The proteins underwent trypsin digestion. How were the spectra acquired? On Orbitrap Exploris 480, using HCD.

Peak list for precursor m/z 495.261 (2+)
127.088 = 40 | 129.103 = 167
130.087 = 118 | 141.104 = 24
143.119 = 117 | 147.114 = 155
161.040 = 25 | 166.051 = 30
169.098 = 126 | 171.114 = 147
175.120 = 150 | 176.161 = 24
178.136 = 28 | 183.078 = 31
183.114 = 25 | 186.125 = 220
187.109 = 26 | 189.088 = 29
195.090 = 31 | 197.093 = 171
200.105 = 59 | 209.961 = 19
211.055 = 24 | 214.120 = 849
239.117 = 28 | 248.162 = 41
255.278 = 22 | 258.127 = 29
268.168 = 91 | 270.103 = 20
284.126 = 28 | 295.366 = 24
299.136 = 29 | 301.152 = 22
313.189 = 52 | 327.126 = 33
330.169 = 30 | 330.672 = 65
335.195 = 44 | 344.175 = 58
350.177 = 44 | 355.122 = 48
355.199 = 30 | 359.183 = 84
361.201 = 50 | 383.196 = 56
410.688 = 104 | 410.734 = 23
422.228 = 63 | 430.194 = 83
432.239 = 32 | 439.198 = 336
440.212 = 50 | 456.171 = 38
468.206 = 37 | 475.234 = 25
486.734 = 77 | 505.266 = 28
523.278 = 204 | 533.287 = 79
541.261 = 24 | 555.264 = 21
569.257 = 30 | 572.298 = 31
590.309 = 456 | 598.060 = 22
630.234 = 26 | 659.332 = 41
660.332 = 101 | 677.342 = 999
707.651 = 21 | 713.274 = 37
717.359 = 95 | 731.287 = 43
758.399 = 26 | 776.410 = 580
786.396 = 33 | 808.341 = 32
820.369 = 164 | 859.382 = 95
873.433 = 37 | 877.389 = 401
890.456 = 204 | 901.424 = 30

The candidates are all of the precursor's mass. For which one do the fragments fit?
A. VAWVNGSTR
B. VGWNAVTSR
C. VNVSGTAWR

C

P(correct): 0.99
Matched peaks: internal VS-H2O = 169.098; y1 = 175.120; a2 = 186.125; internal VS = 187.109; b2-NH3 = 197.093; b2 = 214.120; internal AW = 258.127; internal NVS = 301.152; b3 = 313.189; y6-H2O 2+ = 330.169; y2-NH3 = 344.175; y2 = 361.201; b4-NH3 = 383.196; y3 = 432.239; y4 = 533.287; b6-NH3 = 541.261; y5-H2O = 572.298; y5 = 590.309; y6-H2O = 659.332; y6 = 677.342; y7-H2O = 758.399; y7 = 776.410; y8-NH3 = 873.433; y8 = 890.456